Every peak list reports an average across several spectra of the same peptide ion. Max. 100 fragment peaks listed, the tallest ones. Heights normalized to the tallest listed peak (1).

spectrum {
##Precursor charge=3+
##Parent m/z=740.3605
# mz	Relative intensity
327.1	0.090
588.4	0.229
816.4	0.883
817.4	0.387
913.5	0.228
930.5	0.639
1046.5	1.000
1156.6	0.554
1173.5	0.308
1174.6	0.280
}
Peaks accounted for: 816.4 -> y8 | 817.4 -> y8 13C | 913.5 -> y9-NH3 | 930.5 -> y9 | 1046.5 -> b9 | 1156.6 -> b10-H2O or y11-NH3 | 1173.5 -> y11
Candidate: KQTSL(+6.02)N(+0.98)GFYQDNGGDADLLR, long shot, 35% or KQTSL(+6.02)NGFYQDN(+0.98)GGDADLLR, long shot, 25%
Too few site-determining ions to place the modification firmly.

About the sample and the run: The biological source of the sample is Escherichia coli. The peptide ions were fragmented by HCD. Expect fragment mass errors of up to 0.5 m/z.